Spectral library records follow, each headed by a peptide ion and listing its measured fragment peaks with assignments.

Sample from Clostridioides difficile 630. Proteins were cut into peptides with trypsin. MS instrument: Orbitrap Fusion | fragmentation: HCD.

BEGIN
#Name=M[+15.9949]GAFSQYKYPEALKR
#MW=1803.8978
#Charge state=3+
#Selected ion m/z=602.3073
MZ|abundance|annotation
147.113|52|
173.432|145|
173.450|61|
175.119|154|y1
177.069|59|a2
184.108|59|
201.123|68|
205.064|215|b2
212.103|83|b3-CH4SO
216.098|90|internal SQ
226.117|39|
243.145|52|
245.075|38|
257.160|46|
258.143|74|
275.047|49|
275.171|46|
276.101|152|b3
292.164|114|internal YK
341.218|66|
342.218|135|
345.156|37|internal FSQ-H2O
357.219|190|y6++
363.165|47|internal FSQ
373.136|42|
375.242|52|
387.736|70|
388.251|41|
438.751|39|y7++
444.272|40|
455.299|60|
479.759|53|
487.336|172|y4
488.332|52|
503.284|42|
561.292|74|
574.262|74|b6-CH4SO
616.379|135|y5
632.324|100|
633.335|59|
639.353|40|y10-H2O++
639.849|45|y10-NH3++
645.332|52|
670.320|50|
691.874|97|y11++
696.405|45|y6-NH3
713.431|999|y6
720.304|38|
737.324|116|b7-CH4SO
742.377|39|
743.358|119|
755.378|38|
760.384|104|
765.412|55|y12++
765.910|82|y12++ iso1
800.929|49|y13++
817.394|37|
829.441|55|y14++
834.439|52|
876.496|431|y7
928.440|110|
955.437|39|
1004.591|144|y8
1167.654|87|y9
END
Posterior probability: 99%

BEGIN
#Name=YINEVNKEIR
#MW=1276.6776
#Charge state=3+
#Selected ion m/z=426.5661
MZ|abundance|annotation
147.044|167|
147.112|69|
157.752|49|
158.091|78|y1-NH3
171.076|67|
173.441|849|
174.752|47|
175.119|639|y1
181.060|123|
181.096|69|
183.113|144|
185.054|83|
190.463|59|
198.089|55|
199.071|190|
200.140|61|internal IN-CO
201.121|73|
201.748|55|
204.135|88|
208.110|57|
211.108|88|
216.098|531|internal NE-CO
226.081|163|internal NE-H2O
226.118|186|
228.134|223|internal IN
243.146|117|internal NK
244.092|598|internal NE
249.160|934|a2
260.373|65|
265.085|63|
288.203|849|y2
293.933|106|
311.843|61|
311.944|233|
321.683|66|y5-NH3++
330.196|194|y5++
343.160|155|internal NEV
354.885|180|
357.174|73|
360.214|76|
371.913|90|
372.891|76|
379.729|207|y6++
399.234|94|y3-H2O
412.736|67|
417.246|450|y3
435.246|224|y7-H2O++
444.249|152|y7++
449.243|127|
492.764|123|y8-NH3++
501.271|256|y8++
517.272|132|
538.231|71|
544.344|133|
545.341|371|y4
624.331|72|
642.360|220|y5-NH3
659.385|999|y5
741.429|112|y6-NH3
758.452|915|y6
887.487|314|y7
897.486|130|
1001.543|241|y8
1012.510|89|
END
Posterior probability: 99%

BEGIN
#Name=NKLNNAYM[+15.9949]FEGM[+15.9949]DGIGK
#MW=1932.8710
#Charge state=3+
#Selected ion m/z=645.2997
MZ|abundance|annotation
147.112|255|y1
173.091|92|
173.426|268|
173.445|999|
184.967|84|
186.122|104|y2-H2O
193.327|74|
204.134|332|y2
213.087|85|
219.522|84|
258.106|120|
310.174|256|
328.178|99|b6++
374.241|245|y4
390.166|93|
397.415|99|
489.265|133|y5
552.281|93|
584.314|155|b5
629.325|262|y7-CH4SO
655.351|271|b6
689.381|365|
693.323|280|y7
788.453|327|
818.417|173|b7
822.370|174|y8
905.427|206|
933.412|174|
965.464|145|b8
969.438|187|y9
1784.075|122|
END
Posterior probability: 99%

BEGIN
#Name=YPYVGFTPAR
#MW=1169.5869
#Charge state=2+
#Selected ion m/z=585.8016
MZ|abundance|annotation
173.425|65|
173.443|618|
175.118|110|y1
204.531|37|
233.128|630|a2
235.145|77|
261.123|547|b2
313.498|35|
322.267|39|
326.181|175|y3-NH3
343.208|105|y3
360.191|109|internal PYV
406.176|39|b3-H2O
424.187|124|b3
444.255|61|y4
461.069|42|
504.767|65|
524.722|37|
591.323|105|y5
593.024|44|
648.346|999|y6
703.365|43|
704.369|43|
747.417|794|y7
842.408|67|
910.476|716|y8
1007.533|167|y9
END
Posterior probability: 99%

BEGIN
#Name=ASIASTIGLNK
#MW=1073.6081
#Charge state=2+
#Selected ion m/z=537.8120
MZ|abundance|annotation
146.476|59|
147.112|67|y1
147.257|60|
149.044|141|
167.055|88|
169.288|60|
173.128|114|
173.435|999|
175.119|87|
187.260|71|
241.153|79|
254.149|221|b3-H2O
261.155|164|y2
272.162|75|b3
274.363|84|
299.062|479|
300.061|314|
301.059|194|
308.331|76|
343.199|80|b4
344.773|71|
360.028|162|
394.083|80|
417.035|153|
431.259|159|y4
544.347|100|y5
732.424|209|y7
785.450|81|y8-H2O
803.464|492|y8
804.455|96|
887.791|80|
END
Posterior probability: 99%